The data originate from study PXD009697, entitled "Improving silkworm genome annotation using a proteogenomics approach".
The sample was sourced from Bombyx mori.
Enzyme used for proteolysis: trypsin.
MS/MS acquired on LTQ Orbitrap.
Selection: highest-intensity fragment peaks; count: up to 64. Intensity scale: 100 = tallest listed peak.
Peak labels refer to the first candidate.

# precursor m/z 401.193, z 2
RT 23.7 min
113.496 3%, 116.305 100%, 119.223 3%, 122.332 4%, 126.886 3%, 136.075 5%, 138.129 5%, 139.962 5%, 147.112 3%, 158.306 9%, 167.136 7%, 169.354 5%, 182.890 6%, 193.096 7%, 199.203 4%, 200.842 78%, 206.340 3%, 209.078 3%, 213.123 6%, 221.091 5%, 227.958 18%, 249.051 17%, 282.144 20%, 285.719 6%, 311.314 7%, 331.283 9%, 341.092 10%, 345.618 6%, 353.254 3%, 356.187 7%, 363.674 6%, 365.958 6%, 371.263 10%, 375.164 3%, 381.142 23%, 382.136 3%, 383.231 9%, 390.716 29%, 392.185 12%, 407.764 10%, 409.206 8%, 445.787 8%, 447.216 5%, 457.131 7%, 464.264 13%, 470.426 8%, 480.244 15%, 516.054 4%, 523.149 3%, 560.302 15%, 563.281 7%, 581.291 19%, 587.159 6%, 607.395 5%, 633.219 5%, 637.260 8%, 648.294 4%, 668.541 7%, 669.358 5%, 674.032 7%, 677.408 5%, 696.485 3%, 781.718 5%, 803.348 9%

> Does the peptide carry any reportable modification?
Yes. On the peptide: deamidation on N6.

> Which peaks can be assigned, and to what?
* 147.112 = y1
* 409.206 = y3
* 480.244 = y4
* 581.291 = y5
* 221.091 = b2
* 563.281 = y5-H2O
* 282.144 = y5-H2O++
* 363.674 = y6-H2O++
* 375.164 = b4-H2O
* 637.260 = b6-H2O
* 193.096 = a2
* 392.185 = p-H2O++
* 136.075 = immonium Y

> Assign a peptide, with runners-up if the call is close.
GYTAFN(+0.98)K
Conf.: probable, 95%

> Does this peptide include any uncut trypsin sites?
Zero.